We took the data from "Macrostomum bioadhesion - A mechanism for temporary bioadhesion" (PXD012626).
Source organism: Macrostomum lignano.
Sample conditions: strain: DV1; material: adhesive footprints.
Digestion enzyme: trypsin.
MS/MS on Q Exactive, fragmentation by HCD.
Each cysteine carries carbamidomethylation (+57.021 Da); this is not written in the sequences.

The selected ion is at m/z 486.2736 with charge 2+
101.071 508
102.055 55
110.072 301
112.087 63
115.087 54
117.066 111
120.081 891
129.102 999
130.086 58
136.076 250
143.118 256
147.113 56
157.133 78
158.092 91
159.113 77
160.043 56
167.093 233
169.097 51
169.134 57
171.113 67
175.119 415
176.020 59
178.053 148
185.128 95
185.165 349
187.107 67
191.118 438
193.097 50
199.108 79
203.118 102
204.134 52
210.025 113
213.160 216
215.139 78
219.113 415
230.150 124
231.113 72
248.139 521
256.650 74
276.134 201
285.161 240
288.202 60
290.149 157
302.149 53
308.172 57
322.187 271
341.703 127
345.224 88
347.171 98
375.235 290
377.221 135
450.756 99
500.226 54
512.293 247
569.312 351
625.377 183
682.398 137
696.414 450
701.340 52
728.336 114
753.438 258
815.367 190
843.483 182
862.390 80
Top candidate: unassigned
Precursor neutral mass: 970.533 Da